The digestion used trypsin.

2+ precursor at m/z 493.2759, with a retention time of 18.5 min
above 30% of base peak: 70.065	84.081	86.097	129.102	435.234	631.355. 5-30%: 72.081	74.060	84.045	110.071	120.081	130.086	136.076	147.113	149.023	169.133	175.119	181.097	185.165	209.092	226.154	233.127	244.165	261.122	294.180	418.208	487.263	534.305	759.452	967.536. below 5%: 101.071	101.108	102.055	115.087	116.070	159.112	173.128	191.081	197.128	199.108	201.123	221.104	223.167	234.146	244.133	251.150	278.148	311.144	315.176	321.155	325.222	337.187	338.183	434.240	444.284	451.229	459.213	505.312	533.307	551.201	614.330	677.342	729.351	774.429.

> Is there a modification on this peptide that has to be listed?
No modification to report.

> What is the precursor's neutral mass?
984.537 Da; that is (m/z − 1.00728) times 2.

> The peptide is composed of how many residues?
Number of residues: 8.

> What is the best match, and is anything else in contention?
EPKPVPYR (99%)

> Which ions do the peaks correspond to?
631.355 y5+, 70.065 imm P, 84.081 imm K-NH3, 435.234 y3+, 175.119 y1+, 418.208 y3-NH3+, 72.081 imm V, 136.076 imm Y, 209.092 b2-H2O+, 226.154 int. PK, 534.305 y4+, 759.452 y6+, 169.133 int. PV-CO, 84.045 imm E-H2O, 294.180 int. PVP, 233.127 int. PY-CO, 261.122 int. PY, 197.128 int. PV, 533.307 b5-H2O+, 337.187 b3-H2O+, 321.155 y2-NH3+, 199.108 a2+, 101.108 imm K, 102.055 a1+, 614.330 y5-NH3+, 434.240 b4-H2O+, 338.183 y2+, 325.222 int. KPV

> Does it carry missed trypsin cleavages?
There are none.